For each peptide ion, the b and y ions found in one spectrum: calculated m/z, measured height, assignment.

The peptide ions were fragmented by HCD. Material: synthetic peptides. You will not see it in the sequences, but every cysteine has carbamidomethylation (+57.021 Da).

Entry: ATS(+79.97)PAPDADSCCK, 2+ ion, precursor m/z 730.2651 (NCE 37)
952.350,100 y8
476.679,25 y8²⁺
554.206,21 y4
740.270,21 y6
855.297,14 y7
307.143,11 y2
1023.387,10 y9
467.174,9 y3
1120.440,9 y10
669.233,8 y5
340.090,5 b3
147.113,3 y1
173.092,3 b2
512.197,2 y9²⁺
437.143,1 b4
560.724,1 y10²⁺

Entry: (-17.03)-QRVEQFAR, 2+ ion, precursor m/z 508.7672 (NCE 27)
175.119,100 y1
842.416,82 b7
749.394,80 y6
521.283,74 y4
268.140,66 b2
496.251,59 b4
771.378,49 b6
650.326,47 y5
393.224,40 y3
624.310,31 b5
246.156,20 y2

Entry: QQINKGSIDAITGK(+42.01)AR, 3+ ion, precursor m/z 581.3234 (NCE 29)
574.331,100 y5
473.283,39 y4
687.415,22 y6
873.479,17 y8
758.452,14 y7
743.423,11 y14²⁺
287.669,9 y5²⁺
484.251,7 b4
686.881,6 y13²⁺
257.124,4 b2
416.262,4 y3
528.278,4 b10²⁺
629.859,4 y12²⁺
175.119,3 y1
246.156,3 y2
344.211,3 y6²⁺
1055.548,3 b10
1130.616,3 y11
492.759,2 b9²⁺
756.400,2 b7
807.452,2 y15²⁺
986.563,1 y9
1073.595,1 y10

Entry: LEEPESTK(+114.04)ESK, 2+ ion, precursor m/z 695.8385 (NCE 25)
1019.500,100 y8
510.254,55 y8²⁺
243.134,53 b2
372.177,38 b3
1148.543,27 y9
574.775,26 y9²⁺
793.405,9 y6
639.296,7 y10²⁺
234.145,6 y2
605.325,4 y4
706.373,4 y5
922.448,4 y7
363.187,3 y3
786.352,3 b7
1157.532,3 b9
598.272,2 b5
1277.586,2 y10
147.113,1 y1
1244.564,1 b10